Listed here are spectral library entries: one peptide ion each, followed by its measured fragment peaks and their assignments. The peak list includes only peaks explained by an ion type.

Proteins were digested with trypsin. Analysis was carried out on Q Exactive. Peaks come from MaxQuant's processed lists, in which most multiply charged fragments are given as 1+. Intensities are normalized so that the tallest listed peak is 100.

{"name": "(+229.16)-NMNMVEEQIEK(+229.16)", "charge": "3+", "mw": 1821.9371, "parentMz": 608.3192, "mz": [201.124,229.118,230.170,231.098,240.098,241.082,244.157,258.109,259.093,316.218,344.213,376.276,447.259,475.254,487.308,505.319,561.302,589.297,618.403,692.343,703.311,720.337,728.451,729.435,746.461,791.411,802.378,819.406,857.490,875.504,920.453,948.448,1004.547,1049.495,1077.491,1205.550], "intensity": [2,4,34,3,11,14,2,5,5,2,17,51,5,20,12,80,9,100,33,27,2,86,6,9,7,8,2,27,2,4,4,20,4,2,7,2], "ion": ["internal VE-CO","internal VE","cleaved tag","internal EE-CO","internal EQ-H2O","internal EE-H2O","y2-H2O(2+)","internal EQ","internal EE","a1","b1","y1","a2","b2","y2-H2O","y2","a3","b3","y3","a4","b4-NH3","b4","y4-H2O","y4-NH3","y4","a5","b5-NH3","b5","y5-H2O","y5","a6","b6","y6","a7","b7","b8"]}
Estimated probability: 0.99